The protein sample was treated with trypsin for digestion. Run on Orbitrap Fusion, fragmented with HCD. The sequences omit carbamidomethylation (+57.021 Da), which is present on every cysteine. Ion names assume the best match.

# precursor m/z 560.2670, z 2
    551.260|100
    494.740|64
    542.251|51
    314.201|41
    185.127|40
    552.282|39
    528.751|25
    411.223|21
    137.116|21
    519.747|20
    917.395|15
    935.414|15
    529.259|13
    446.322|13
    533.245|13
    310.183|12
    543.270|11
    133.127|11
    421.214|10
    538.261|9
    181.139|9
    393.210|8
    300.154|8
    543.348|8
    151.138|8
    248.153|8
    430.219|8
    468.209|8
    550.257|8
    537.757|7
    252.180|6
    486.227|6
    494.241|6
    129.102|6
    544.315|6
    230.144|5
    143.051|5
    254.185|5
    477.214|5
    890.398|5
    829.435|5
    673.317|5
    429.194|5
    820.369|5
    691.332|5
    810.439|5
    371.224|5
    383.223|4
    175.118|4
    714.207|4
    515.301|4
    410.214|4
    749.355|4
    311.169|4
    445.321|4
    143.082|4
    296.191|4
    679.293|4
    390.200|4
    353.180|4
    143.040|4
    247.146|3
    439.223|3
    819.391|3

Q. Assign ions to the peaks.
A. 185.13: y1 +R(+10), 300.15: y2 +D, 429.19: y3 +E, 477.21: y8²⁺, 353.18: b3 +R(+10)GE, 691.33: b6 +GR(+10)D, 820.37: b7 +E, 935.41: b8 +D, 468.21: b8²⁺, 749.36: y6-H2O, 673.32: b6-H2O, 917.40: b8-H2O, 551.26: precursor-H2O²⁺

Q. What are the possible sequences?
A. R(+10)GEGR(+10)DEDR(+10)
ID confidence: very strong, 98%

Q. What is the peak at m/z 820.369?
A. That peak, m/z 820.369, is b7: the first 7 residues (RGEGRDE), charge 1+.

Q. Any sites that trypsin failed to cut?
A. Zero missed sites.